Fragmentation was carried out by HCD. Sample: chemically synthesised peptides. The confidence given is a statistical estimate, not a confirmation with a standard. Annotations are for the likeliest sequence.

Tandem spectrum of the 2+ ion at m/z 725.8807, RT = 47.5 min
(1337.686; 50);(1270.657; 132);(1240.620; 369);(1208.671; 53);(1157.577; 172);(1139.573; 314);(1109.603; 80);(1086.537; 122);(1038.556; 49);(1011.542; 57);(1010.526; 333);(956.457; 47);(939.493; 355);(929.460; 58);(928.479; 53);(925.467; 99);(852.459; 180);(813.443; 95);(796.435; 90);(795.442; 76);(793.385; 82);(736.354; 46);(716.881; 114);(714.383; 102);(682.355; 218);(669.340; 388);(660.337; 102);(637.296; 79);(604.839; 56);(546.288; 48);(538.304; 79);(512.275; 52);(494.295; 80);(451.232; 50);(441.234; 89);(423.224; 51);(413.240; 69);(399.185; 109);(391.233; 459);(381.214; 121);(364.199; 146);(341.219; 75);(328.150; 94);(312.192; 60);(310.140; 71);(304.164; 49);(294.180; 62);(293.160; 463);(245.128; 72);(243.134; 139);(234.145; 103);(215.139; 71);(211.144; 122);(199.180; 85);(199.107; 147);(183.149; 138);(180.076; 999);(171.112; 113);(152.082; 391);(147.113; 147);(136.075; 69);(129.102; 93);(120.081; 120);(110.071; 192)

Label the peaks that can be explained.
- y3, 391.233
- y13^2+, 669.340
- y12, 1240.620
- y9, 939.493
- y10, 1010.526
- y11, 1139.573
- y6, 682.355
- y8, 852.459
- b12, 1157.577
- internal-PT, 199.107
- y1, 147.113
- a2, 183.149
- b2, 211.144
- imm F, 120.081
- precursor-H2O^2+, 716.881
- internal-GL, 171.112
- internal-PTEA, 399.185
- y13-H2O^2+, 660.337
- internal-PTE, 328.150
- y1-H2O, 129.102
- b4, 441.234
- y4, 538.304
- y7, 795.442
- internal-FP, 245.128
- internal-PTE-H2O, 310.140
- a4, 413.240
- y2, 294.180
- b3, 312.192
- b5, 512.275
- b4-H2O, 423.224
- y13, 1337.686

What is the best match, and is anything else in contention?
LPTEASGLGSFPFK
Confidence in the match: 0.99